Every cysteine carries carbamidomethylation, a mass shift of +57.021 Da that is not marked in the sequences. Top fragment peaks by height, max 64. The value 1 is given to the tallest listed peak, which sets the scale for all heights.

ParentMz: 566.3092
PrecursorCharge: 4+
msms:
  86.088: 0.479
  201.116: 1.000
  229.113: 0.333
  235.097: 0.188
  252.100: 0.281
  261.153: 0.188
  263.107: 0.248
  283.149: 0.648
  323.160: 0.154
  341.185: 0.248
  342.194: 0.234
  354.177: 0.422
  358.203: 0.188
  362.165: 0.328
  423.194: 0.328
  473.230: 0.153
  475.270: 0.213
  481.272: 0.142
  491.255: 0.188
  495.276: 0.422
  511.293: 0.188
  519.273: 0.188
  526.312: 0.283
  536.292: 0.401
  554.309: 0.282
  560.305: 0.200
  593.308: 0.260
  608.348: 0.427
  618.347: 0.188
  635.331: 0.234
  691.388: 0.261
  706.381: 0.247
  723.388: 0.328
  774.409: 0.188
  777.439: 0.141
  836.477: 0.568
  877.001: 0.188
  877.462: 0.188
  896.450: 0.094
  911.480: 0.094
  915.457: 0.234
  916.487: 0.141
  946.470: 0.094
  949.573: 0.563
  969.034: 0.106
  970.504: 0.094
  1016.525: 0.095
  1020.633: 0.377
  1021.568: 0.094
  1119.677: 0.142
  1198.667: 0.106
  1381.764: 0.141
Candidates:
* DIPGQASLVFDVALLDLHNPK	fairly high
Modifications: none
Formula: C103H164N26O31
Precursor error: +0.9 ppm
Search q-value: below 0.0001
Species: Homo sapiens
Ion assignments: y3 +NPK = 358.20, y4 +H = 495.28, y5 +L = 608.35, y6 +D = 723.39, y7 +L = 836.48, y8 +L = 949.57, y8(2+) = 475.27, y10 +VA = 1119.68, y12 +FD = 1381.76, y12(2+) = 691.39, y18(2+) = 969.03, y3-17 = 341.19

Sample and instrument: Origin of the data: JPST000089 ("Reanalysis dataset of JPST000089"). The origin of the sample is Homo sapiens. Sample conditions: strain: TIG-120; material: dermal fibroblast cells. The protease here was trypsin. MS/MS acquired on TripleTOF 5600.